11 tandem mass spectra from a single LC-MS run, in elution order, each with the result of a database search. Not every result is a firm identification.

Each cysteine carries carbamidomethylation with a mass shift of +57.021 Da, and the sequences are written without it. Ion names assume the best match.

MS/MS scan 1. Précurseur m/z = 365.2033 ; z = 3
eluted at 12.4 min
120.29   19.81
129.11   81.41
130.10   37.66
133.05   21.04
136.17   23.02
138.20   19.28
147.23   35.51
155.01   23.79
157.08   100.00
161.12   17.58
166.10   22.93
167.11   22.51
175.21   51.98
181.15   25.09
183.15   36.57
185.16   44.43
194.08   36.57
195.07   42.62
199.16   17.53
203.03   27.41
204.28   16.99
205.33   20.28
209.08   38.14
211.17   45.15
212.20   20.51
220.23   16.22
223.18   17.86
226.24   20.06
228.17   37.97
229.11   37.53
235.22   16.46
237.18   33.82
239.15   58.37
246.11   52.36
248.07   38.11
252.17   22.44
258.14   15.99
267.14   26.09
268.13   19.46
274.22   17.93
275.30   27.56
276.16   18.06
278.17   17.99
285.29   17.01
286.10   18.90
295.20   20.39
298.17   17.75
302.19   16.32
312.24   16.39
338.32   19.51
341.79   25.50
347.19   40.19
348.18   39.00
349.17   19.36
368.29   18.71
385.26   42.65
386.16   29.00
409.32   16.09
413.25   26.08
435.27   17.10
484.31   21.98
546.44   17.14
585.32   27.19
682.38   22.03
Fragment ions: y1 (147.23) | y2 (248.07) | y3 (385.26) | y4 (484.31) | y5 (585.32) | y6 (682.38) | y6(2+) (341.79) | b2 (228.17) | y1-H2O (129.11) | b2-NH3 (211.17) | b5-H2O(2+) (246.11)
Potential peptides:
1. VQPSPTVHTK: strong

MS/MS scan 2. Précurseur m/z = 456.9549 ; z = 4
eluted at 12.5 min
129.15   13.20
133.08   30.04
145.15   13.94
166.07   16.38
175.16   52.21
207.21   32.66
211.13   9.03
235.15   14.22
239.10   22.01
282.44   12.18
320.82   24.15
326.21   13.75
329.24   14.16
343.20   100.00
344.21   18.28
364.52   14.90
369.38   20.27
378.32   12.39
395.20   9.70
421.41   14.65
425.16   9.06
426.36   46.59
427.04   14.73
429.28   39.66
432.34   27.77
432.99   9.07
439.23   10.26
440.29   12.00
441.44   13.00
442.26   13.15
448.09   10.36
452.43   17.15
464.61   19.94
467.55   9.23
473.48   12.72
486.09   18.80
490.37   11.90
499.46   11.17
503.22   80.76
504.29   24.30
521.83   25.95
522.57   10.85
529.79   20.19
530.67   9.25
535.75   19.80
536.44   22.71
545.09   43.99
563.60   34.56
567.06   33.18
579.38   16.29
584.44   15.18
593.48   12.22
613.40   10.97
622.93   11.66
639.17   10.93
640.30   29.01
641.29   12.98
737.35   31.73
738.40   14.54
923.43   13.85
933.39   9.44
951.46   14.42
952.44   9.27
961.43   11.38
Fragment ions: y1 (175.16) | y3 (343.20) | y4 (503.22) | y5 (640.30) | y5(2+) (320.82) | y6 (737.35) | y6(2+) (369.38) | y10(2+) (622.93) | y14(3+) (563.60) | b2 (239.10) | b4 (425.16) | b7(2+) (421.41) | b9(2+) (545.09) | b10(2+) (593.48) | y3-NH3 (326.21) | b9-H2O(2+) (535.75) | b10-H2O(2+) (584.44) | a2 (211.13) | y4 M+1 (504.29) | y5 M+1 (641.29) | y6 M+1 (738.40)
Potential peptides:
1. HTGERPYSCPHCPAR: very strong

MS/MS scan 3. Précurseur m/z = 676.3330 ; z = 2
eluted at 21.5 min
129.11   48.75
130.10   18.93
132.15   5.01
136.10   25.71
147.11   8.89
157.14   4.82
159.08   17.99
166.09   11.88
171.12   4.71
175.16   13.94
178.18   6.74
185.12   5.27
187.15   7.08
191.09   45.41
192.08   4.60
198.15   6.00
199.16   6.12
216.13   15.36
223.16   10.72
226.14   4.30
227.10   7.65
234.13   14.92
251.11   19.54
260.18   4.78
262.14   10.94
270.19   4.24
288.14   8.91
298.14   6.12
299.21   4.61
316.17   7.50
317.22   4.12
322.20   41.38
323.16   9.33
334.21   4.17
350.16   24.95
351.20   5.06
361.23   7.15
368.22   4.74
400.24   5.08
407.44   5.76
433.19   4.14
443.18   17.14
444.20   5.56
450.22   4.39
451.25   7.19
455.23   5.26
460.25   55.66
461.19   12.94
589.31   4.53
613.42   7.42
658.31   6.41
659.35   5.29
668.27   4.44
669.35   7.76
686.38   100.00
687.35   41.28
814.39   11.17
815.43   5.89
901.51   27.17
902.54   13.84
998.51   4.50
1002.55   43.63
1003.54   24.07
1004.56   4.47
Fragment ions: y1 (175.16) | y4 (460.25) | y5 (589.31) | y6 (686.38) | y7 (814.39) | y8 (901.51) | y9 (1002.55) | b2 (350.16) | b3 (451.25) | y1-H2O (157.14) | y4-NH3 (443.18) | y6-H2O (668.27) | y6-NH3 (669.35) | b3-H2O (433.19) | a2 (322.20) | immonium W (159.08) | b2 M+1 (351.20) | y4-NH3 M+1 (444.20) | y4 M+1 (461.19) | y6 M+1 (687.35) | y7 M+1 (815.43) | y8 M+1 (902.54) | y9 M+1 (1003.54)
Potential peptides:
1. YWTSKPEPSTR: very strong

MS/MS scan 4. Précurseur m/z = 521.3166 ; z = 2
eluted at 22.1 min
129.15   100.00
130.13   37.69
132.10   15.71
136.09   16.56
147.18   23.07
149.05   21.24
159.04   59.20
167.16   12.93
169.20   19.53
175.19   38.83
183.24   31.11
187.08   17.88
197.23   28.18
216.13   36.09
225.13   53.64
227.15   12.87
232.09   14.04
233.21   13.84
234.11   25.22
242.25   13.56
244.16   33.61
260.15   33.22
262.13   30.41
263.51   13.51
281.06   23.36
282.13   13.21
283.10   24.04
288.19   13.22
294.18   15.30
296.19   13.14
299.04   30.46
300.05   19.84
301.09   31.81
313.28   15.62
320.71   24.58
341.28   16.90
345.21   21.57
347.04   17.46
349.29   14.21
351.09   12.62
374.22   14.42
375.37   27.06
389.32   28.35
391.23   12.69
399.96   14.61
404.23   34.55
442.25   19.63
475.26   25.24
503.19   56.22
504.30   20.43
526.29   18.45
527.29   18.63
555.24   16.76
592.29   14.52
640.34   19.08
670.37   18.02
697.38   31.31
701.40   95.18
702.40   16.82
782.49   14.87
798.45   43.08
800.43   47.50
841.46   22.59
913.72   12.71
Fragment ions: y1 (147.18) | y2 (260.15) | y3 (374.22) | y4 (475.26) | y6 (701.40) | y7 (800.43) | b2 (242.25) | b3 (341.28) | b7 (782.49) | y1-H2O (129.15) | b2-NH3 (225.13) | a3 (313.28) | y6 M+1 (702.40)
Potential peptides:
1. KIVPETNLK: very strong

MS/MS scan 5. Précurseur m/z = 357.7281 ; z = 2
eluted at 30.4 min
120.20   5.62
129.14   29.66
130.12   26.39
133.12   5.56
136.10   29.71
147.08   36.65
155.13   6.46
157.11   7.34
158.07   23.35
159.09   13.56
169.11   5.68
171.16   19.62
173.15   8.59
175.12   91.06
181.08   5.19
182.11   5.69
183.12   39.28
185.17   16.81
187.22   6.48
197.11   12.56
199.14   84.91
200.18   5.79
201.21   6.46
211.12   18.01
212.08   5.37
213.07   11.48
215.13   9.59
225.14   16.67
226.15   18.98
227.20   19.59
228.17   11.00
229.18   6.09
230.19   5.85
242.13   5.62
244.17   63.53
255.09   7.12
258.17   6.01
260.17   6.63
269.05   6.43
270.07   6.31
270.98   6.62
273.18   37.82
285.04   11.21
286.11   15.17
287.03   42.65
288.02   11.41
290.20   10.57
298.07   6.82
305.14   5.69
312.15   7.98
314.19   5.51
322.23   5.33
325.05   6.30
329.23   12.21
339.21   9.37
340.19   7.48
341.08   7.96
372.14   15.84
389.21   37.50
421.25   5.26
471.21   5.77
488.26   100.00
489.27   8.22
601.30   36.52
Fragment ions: y1 (147.08) | y2 (244.17) | y3 (372.14) | b2 (215.13) | b3 (286.11) | b5 (471.21) | y1-H2O (129.14) | y2-H2O (226.15) | b2-H2O (197.11) | b4-H2O (325.05) | a2 (187.22) | a3 (258.17) | y2-NH3 or b5-H2O(2+) (227.20)
Potential peptides:
1. TLAGKPK: weak

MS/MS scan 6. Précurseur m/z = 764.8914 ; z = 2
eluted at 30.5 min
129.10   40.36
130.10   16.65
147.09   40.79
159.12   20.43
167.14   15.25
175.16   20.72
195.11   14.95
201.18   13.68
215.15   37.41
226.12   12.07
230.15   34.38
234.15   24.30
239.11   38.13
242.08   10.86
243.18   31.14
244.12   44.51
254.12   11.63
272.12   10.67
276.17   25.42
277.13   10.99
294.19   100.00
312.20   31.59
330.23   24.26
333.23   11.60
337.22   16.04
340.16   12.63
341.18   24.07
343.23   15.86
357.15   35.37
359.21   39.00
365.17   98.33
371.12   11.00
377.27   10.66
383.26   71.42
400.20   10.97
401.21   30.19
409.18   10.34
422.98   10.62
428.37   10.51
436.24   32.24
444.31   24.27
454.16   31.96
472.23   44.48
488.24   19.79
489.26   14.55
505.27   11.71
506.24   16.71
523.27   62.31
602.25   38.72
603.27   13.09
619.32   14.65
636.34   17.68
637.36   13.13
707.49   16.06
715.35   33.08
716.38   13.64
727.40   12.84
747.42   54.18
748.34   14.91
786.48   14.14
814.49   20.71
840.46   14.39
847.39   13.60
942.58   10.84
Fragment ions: y1 (147.09) | y2 (234.15) | y3 (333.23) | b2 (239.11) | b3 (340.16) | b6 (727.40) | b7 (840.46) | y1-H2O (129.10) | a3 (312.20)
Potential peptides:
1. THTCQVIIENVSK: strong
2. SLAAGVWEYPPNPK: very weak
The evidence is split between these peptides.

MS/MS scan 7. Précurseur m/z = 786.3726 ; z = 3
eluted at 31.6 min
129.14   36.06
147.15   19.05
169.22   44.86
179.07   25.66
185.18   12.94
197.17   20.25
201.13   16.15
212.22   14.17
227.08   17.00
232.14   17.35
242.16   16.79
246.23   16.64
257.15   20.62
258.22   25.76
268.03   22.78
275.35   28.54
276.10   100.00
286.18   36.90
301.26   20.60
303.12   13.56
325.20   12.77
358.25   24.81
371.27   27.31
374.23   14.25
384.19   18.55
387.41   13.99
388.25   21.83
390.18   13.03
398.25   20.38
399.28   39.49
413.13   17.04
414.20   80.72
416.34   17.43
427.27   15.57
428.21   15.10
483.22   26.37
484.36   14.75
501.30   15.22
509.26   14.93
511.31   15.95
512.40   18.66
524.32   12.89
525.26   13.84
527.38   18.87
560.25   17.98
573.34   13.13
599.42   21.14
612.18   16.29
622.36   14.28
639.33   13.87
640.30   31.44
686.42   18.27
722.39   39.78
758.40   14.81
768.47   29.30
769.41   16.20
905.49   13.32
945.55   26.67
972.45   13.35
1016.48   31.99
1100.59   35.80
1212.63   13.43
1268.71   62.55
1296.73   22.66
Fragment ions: y1 (147.15) | y2 (246.23) | y4 (414.20) | y7 (686.42) | y10 (945.55) | y11 (1016.48) | y13 (1212.63) | b2 (232.14) | b3 (303.12) | b4 (390.18) | b12(2+) (573.34) | b21(2+) (972.45) | y1-H2O (129.14) | y5-H2O (524.32) | y5-NH3 (525.26)
Potential peptides:
1. ACASPSAQVEGSPVAGSDGSQPAVK: strong

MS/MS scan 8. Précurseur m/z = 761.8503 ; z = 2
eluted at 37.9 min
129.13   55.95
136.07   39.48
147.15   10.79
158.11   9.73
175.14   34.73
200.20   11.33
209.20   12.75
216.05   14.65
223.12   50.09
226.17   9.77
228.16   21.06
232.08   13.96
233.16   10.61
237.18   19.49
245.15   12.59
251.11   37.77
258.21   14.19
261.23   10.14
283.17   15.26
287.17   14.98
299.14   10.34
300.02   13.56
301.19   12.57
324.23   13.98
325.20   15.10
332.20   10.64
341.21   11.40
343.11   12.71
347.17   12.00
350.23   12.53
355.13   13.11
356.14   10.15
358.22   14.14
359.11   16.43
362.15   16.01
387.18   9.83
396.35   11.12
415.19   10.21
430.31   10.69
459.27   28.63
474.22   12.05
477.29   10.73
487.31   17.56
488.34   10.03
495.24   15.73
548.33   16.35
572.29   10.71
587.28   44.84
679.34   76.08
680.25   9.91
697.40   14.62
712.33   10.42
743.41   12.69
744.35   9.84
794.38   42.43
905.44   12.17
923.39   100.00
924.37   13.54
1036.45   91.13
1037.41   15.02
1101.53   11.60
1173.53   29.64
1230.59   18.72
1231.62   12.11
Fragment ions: y1 (175.14) | y4 (477.29) | y5 (548.33) | y6 (679.34) | y7 (794.38) | y8 (923.39) | y9 (1036.45) | y10 (1173.53) | y10(2+) (587.28) | b2 (251.11) | b3 (350.23) | b4 (487.31) | y1-NH3 (158.11) | y2-NH3 (245.15) | y3-H2O (358.22) | y8-H2O (905.44) | b3-H2O (332.20) | a2 (223.12) | a5 (572.29) | a4 or y4-H2O (459.27) | y6 M+1 (680.25) | y8 M+1 (924.37) | y9 M+1 (1037.41)
Potential peptides:
1. YSVHLEDMATNSR: very strong

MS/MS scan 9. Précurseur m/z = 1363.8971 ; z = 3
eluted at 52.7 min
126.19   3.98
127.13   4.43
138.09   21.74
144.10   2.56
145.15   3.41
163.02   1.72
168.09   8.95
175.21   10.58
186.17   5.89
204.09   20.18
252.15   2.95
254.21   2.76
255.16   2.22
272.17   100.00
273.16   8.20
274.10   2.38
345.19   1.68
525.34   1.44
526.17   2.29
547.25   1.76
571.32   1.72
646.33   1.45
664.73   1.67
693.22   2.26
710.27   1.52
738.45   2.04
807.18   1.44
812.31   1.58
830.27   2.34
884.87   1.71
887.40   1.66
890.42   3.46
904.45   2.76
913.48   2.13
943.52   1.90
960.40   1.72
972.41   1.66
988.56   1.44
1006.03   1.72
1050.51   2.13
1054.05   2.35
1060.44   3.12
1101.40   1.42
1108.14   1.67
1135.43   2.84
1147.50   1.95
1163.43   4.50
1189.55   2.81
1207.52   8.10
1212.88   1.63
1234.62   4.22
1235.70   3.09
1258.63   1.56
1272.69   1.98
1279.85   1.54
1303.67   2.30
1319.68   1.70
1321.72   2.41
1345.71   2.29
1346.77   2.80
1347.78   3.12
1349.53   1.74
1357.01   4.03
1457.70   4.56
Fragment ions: y1 (175.21) | y2 (272.17) | b15(2+) (904.45) | y2-H2O (254.21) | y5-H2O (526.17) | y28-H2O(2+) (1347.78)
Potential peptides:
1. M(+15.99)SVLGEYERHCDSINSDFGSESGGCGDSSPGPSASQGPR: weak

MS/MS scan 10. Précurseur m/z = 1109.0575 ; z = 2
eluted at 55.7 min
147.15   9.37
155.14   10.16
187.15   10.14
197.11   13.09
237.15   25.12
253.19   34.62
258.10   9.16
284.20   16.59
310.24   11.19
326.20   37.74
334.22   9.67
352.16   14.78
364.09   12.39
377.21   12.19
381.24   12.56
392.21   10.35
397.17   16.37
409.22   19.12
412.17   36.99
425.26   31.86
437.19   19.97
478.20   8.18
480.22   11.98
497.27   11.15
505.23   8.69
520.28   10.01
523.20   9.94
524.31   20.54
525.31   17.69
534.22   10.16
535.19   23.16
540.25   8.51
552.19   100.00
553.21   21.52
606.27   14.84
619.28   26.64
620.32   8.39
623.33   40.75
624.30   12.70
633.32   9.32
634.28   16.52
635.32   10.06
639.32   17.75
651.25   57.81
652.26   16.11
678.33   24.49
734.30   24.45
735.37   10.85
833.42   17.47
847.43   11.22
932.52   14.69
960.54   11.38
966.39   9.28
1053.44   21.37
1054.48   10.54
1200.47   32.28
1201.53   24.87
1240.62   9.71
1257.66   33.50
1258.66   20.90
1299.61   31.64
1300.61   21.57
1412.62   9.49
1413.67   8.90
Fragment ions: y1 (147.15) | y3 (377.21) | y4 (505.23) | y5 (619.28) | y6 (734.30) | y7 (833.42) | y11 (1257.66) | b4 (437.19) | b5 (552.19) | b6 (651.25) | b8 (847.43) | b9 (960.54) | y2-H2O (258.10) | y11-NH3 (1240.62) | b5-H2O (534.22) | b5-NH3 (535.19) | b6-H2O (633.32) | b6-NH3 (634.28) | a4 (409.22) | a6 (623.33) | y8 or a9 (932.52) | b5 M+1 (553.21) | y5 M+1 (620.32) | b6 M+1 (652.26) | y6 M+1 (735.37) | y11 M+1 (1258.66)
Potential peptides:
1. GNQHDVPVIPLDVVDNQTEK: very strong

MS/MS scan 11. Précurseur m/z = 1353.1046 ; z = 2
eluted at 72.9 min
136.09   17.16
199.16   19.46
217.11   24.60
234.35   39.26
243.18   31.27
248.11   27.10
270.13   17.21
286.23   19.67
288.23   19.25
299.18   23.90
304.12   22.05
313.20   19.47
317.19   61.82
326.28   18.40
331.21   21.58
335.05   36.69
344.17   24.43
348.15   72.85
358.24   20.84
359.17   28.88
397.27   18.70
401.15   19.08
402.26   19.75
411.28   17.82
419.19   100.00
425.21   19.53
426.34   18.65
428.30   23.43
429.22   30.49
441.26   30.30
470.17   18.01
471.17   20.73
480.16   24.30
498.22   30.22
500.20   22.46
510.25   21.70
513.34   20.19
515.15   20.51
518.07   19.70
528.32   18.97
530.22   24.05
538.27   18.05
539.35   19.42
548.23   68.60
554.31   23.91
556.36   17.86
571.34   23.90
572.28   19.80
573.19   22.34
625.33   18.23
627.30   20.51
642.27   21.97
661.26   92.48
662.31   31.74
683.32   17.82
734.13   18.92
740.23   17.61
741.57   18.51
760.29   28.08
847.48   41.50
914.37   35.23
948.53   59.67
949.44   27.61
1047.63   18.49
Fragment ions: y2 (234.35) | y3 (348.15) | y4 (419.19) | y5 (548.23) | y6 (661.26) | y7 (760.29) | y8 (847.48) | y9 (948.53) | y10 (1047.63) | b2 (248.11) | b3 (335.05) | b4 (498.22) | y2-NH3 (217.11) | y3-NH3 (331.21) | y4-H2O (401.15) | y4-NH3 (402.26) | y5-H2O (530.22) | b3-H2O (317.19) | b4-H2O (480.16) | a4 (470.17) | immonium Y (136.09) | y6 M+1 (662.31) | y9 M+1 (949.44)
Potential peptides:
1. CSSYSESSEAAQLEEVTSVLEANSK: very strong

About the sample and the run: Source species: Homo sapiens. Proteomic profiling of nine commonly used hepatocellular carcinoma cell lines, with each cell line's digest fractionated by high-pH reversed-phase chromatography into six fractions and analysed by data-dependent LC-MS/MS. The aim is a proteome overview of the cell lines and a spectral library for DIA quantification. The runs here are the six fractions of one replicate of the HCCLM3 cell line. Experimental condition: run type: fraction series; strain: HCCLM3; material: cultured cells; health: hepatocellular carcinoma; medium: DMEM with 10% fetal bovine serum; extract: whole-cell lysate tryptic peptides, high-pH reversed-phase fractionated; fraction: 3. Enzymatic digestion was performed using trypsin. The mass spectrometer used was Q Exactive HF, with HCD as the fragmentation method. Fragment m/z values are accurate only to about 0.5.